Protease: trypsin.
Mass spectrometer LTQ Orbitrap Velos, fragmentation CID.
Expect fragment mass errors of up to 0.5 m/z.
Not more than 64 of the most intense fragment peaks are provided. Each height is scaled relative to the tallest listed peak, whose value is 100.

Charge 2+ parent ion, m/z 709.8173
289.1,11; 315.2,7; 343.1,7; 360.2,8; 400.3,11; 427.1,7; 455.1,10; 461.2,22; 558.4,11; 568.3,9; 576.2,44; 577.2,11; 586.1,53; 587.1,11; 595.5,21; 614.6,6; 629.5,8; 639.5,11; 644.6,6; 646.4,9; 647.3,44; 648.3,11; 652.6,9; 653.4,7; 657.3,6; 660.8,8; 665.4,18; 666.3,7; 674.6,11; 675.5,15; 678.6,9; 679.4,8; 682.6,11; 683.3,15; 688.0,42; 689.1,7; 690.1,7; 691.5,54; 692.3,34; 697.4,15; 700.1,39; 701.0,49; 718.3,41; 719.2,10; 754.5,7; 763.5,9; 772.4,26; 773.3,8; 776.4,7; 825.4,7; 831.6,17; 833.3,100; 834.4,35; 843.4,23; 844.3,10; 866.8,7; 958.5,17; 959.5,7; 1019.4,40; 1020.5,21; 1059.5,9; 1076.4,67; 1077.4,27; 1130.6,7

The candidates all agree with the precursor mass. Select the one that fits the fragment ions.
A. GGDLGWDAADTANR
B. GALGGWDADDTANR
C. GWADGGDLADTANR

A

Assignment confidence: 0.99
Fragment matches: 289.1 -> y2, 315.2 -> a4, 360.2 -> y3, 400.3 -> b5, 461.2 -> y4, 568.3 -> b6-H2O, 576.2 -> y5, 577.2 -> y5 isotope, 586.1 -> b6, 587.1 -> b6 isotope, 595.5 -> y11 2+, 647.3 -> y6, 648.3 -> y6 isotope, 683.3 -> b7-H2O, 701.0 -> precursor-H2O 2+, 718.3 -> y7, 719.2 -> y7 isotope, 772.4 -> b8, 773.3 -> b8 isotope, 825.4 -> b9-H2O, 833.3 -> y8, 834.4 -> y8 isotope, 843.4 -> b9, 844.3 -> b9 isotope, 958.5 -> b10, 959.5 -> b10 isotope, 1019.4 -> y9, 1020.5 -> y9 isotope, 1059.5 -> b11 or y10-NH3, 1076.4 -> y10, 1077.4 -> y10 isotope, 1130.6 -> b12